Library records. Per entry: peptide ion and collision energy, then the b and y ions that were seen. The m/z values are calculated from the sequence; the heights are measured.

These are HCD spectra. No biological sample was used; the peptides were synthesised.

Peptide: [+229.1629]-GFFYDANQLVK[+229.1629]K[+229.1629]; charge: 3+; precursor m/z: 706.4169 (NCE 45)
287.192   48 [b1]
367.270   3 [y2++]
376.276   45 [y1]
416.805   3 [y3++]
434.260   62 [b2]
473.347   3 [y4++]
581.328   67 [b3]
594.397   2 [y6++]
629.916   4 [y7++]
733.534   22 [y2]
744.392   21 [b4]
832.602   13 [y3]
859.419   100 [b5]
930.456   20 [b6]
945.686   6 [y4]
1044.499   23 [b7]
1073.745   2 [y5]
1172.557   16 [b8]
1187.788   1 [y6]
1285.641   6 [b9]
1384.710   2 [b10]

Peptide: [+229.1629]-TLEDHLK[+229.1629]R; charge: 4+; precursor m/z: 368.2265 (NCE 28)
175.119   27 [y1]
261.511   45 [y4+++]
266.692   21 [y2++]
299.854   21 [y5+++]
323.234   85 [y3++]
331.218   90 [b1]
342.868   1 [y6+++]
391.764   100 [y4++]
413.219   6 [b5++]
432.596   4 [b7+++]
444.302   61 [b2]
449.277   58 [y5++]
513.798   38 [y6++]
570.340   9 [y7++]
573.345   26 [b3]
688.371   37 [b4]

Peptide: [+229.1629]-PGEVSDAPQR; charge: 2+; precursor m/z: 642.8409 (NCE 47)
175.119   48 [y1]
303.178   2 [y2]
384.244   4 [b2]
400.230   19 [y3]
471.267   100 [y4]
513.287   34 [b3]
586.294   2 [y5]
612.355   9 [b4]
673.326   2 [y6]
699.387   5 [b5]
772.395   4 [y7]
814.414   45 [b6]
885.452   5 [b7]
958.459   2 [y9]

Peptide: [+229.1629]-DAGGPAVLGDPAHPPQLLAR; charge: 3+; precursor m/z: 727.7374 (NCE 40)
175.119   11 [y1]
246.156   3 [y2]
345.197   11 [b1]
349.221   8 [y6++]
359.240   2 [y3]
397.748   14 [y7++]
416.234   7 [b2]
466.277   3 [y8++]
472.324   4 [y4]
473.256   9 [b3]
530.277   41 [b4]
550.322   3 [y10++]
600.383   5 [y5]
627.330   7 [b5]
697.436   24 [y6]
698.367   60 [b6]
794.488   100 [y7]
797.435   37 [b7]
910.520   11 [b8]
931.547   7 [y8]
967.541   6 [b9]
968.528   2 [b18++]
1002.584   5 [y9]
1082.568   33 [b10]
1099.637   24 [y10]
1179.621   2 [b11]
1250.658   4 [b12]
1271.686   3 [y12]
1384.770   2 [y13]

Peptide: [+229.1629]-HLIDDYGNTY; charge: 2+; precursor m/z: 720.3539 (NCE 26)
182.081   16 [y1]
283.129   38 [y2]
367.229   21 [b1]
397.172   3 [y3]
412.229   47 [b5++]
493.761   15 [b6++]
522.272   53 [b7++]
579.293   47 [b8++]
593.397   42 [b3]
617.257   2 [y5]
629.817   48 [b9++]
708.424   33 [b4]
823.451   100 [b5]
986.514   58 [b6]
1043.536   80 [b7]
1157.579   57 [b8]
1258.627   4 [b9]

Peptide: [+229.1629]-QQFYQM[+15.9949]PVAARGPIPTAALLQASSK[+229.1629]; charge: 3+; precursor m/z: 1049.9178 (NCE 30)
358.229   68 [b1]
376.276   53 [y1]
463.308   37 [y2]
486.287   53 [b2]
550.340   58 [y3]
621.377   58 [y4]
633.356   37 [b3]
658.393   21 [y11++]
749.435   47 [y5]
783.408   32 [b11++]
796.419   37 [b4]
862.520   47 [y6]
870.022   16 [y15++]
905.541   16 [y16++]
916.988   37 [b14++]
924.478   53 [b5]
941.060   32 [y17++]
975.604   21 [y7]
1039.120   100 [y19++]
1046.641   21 [y8]
1071.513   37 [b6]
1087.075   16 [b18++]
1112.638   26 [y20++]
1117.678   16 [y9]
1143.617   32 [b19++]
1176.667   16 [y21++]
1200.159   21 [b20++]
1258.199   26 [y22++]
1264.188   11 [b21++]
1315.778   68 [y11]
1331.733   26 [y23++]
1395.762   21 [y24++]
1409.708   16 [b10]
1582.937   26 [y14]

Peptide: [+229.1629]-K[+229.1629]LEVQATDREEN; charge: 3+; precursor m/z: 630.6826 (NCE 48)
133.061   14 [y1]
262.103   1 [y2]
294.218   34 [b1++]
350.760   17 [b2++]
415.281   100 [b3++]
464.815   26 [b4++]
528.845   41 [b5++]
547.247   21 [y4]
564.363   11 [b6++]
587.428   11 [b1]
614.887   3 [b7++]
662.274   2 [y5]
672.400   16 [b8++]
700.512   3 [b2]
763.322   3 [y6]
829.555   10 [b3]
834.359   5 [y7]
928.623   3 [b4]
962.417   2 [y8]
1056.682   2 [b5]
1061.486   3 [y9]
1190.528   2 [y10]
1303.612   1 [y11]

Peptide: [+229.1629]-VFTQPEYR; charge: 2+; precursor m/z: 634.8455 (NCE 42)
175.119   55 [y1]
329.239   46 [b1]
338.182   100 [y2]
476.307   33 [b2]
564.278   27 [y4]
577.355   34 [b3]
692.336   7 [y5]
705.413   44 [b4]
793.384   8 [y6]
931.509   10 [b6]
940.452   23 [y7]